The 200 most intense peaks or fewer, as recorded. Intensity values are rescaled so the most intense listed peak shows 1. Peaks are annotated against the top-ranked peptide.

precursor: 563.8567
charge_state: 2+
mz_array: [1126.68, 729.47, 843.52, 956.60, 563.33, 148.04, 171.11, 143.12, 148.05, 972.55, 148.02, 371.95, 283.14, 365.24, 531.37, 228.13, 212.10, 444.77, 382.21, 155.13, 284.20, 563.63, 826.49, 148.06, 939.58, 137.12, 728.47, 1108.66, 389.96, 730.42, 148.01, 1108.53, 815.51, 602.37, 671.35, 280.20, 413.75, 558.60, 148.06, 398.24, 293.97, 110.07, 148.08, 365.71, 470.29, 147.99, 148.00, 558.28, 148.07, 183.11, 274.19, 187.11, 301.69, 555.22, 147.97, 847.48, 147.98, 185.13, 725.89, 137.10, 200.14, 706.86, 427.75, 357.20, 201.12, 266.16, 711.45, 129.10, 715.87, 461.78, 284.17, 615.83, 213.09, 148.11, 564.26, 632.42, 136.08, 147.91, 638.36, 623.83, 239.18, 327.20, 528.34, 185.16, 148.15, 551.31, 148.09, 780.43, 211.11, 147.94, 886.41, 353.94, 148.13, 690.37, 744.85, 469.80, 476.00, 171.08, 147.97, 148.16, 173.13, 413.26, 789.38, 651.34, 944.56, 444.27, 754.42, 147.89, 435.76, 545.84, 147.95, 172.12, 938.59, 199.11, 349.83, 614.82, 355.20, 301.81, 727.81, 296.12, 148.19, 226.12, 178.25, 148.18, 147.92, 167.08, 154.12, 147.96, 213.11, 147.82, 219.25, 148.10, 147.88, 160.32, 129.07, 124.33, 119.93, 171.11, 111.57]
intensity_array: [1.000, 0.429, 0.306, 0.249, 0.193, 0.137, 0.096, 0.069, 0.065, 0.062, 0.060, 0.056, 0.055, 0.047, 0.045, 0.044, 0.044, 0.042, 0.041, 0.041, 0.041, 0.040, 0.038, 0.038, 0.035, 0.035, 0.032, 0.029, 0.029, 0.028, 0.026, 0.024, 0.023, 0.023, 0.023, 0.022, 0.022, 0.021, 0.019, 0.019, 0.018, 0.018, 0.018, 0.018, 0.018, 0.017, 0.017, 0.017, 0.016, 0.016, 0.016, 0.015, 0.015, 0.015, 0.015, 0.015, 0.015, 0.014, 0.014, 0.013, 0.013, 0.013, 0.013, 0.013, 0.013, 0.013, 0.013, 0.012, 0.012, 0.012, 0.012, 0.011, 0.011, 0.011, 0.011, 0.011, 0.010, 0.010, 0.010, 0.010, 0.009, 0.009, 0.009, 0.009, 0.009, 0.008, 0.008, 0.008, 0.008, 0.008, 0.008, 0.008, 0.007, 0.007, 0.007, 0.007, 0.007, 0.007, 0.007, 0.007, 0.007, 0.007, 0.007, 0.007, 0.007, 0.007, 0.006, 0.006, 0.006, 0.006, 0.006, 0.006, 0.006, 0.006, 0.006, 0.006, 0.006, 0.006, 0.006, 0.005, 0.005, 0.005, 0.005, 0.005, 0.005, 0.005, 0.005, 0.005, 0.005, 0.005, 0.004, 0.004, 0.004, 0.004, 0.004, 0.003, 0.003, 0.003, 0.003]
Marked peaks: 185.13 = y1, 531.37 = y4, 632.42 = y5, 729.47 = y6, 365.24 = y6^2, 843.52 = y7, 956.60 = y8, 528.34 = y9^2, 171.11 = b2, 284.20 = b3, 398.24 = b4, 826.49 = y7-NH3, 413.26 = y7-H2O^2, 413.75 = y7-NH3^2, 938.59 = y8-H2O, 939.58 = y8-NH3, 469.80 = y8-H2O^2, 470.29 = y8-NH3^2, 143.12 = a2, 327.20 = VLN internal, 172.12 = b2 iso1
Interpretation: AVLNPTPIK[Label:13C(6)15N(2)]R[Label:13C(6)15N(4)]
Probability correct: 99%
Mass error: -0.0 ppm | Observed mass: 1125.699 Da | Order taken from the database: P7-K9

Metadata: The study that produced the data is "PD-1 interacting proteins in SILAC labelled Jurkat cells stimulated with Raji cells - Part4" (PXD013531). The specimen is from Homo sapiens. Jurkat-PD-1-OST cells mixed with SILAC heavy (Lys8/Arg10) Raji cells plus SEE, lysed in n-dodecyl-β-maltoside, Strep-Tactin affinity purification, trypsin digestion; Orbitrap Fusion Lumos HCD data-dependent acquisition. Proteins were digested with trypsin. These spectra were measured on Orbitrap Fusion Lumos. The software merged each recognised isotope cluster into one peak at charge 1.